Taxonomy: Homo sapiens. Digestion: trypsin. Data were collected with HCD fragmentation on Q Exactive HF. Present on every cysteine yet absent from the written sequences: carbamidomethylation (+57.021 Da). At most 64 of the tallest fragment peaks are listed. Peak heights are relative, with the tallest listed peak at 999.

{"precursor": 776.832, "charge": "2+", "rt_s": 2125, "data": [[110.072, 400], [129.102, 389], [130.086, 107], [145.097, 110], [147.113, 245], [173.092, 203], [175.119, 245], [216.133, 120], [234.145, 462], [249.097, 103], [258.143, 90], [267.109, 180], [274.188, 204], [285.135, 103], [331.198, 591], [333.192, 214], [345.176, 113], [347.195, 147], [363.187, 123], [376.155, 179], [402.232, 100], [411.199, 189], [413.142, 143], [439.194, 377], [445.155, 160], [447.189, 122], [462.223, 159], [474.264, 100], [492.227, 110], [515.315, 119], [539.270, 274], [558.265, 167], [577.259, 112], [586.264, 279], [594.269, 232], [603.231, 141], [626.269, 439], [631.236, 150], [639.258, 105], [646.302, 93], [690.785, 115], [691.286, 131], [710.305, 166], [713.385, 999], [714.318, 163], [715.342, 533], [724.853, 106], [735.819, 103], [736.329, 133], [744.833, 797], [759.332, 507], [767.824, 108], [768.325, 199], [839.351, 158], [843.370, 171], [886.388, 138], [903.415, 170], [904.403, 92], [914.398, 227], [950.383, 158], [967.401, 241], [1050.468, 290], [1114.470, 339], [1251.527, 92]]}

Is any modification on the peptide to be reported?
Yes, this peptide carries oxidation on M9.

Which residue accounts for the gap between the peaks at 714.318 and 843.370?
They sit 129.052 apart, and that matches glutamate (E) (residue mass 129.043).

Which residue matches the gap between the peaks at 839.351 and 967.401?
Gap 128.050: glutamine (Q), residue mass 128.059.

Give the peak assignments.
147.113 (y(1) +K) | 234.145 (y(2) +S) | 363.187 (y(3) +E) | 492.227 (y(4) +E) | 639.258 (y(5) +M[Oxidation]) | 710.305 (y(6) +A) | 839.351 (y(7) +E) | 967.401 (y(8) +Q) | 1114.470 (y(9) +F) | 1251.527 (y(10) +H) | 626.269 (y(10)^2+) | 690.785 (y(11)^2+ +E) | 173.092 (b(2) +TA) | 439.194 (b(4) +EH) | 586.264 (b(5) +F) | 714.318 (b(6) +Q) | 843.370 (b(7) +E) | 914.398 (b(8) +A) | 129.102 (y(1)-H2O) | 130.086 (y(1)-NH3) | 216.133 (y(2)-H2O) | 345.176 (y(3)-H2O) | 646.302 (y(6)-CH4SO) | 950.383 (y(8)-NH3) | 1050.468 (y(9)-CH4SO) | 594.269 (y(10)-CH4SO^2+) | 145.097 (a(2)) | 411.199 (a(4)) | 558.265 (a(5)) | 744.833 (p-CH4SO^2+) | 767.824 (p-H2O^2+) | 768.325 (p-NH3^2+) | 110.072 (Imm-H) | 691.286 (y(11)^2+ M+1)

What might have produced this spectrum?
TAEHFQEAM[Oxidation]EESK
Conf.: secure, 99%

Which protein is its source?
45 kDa calcium-binding protein (SDF4, Q9BRK5), residues 131 to 143.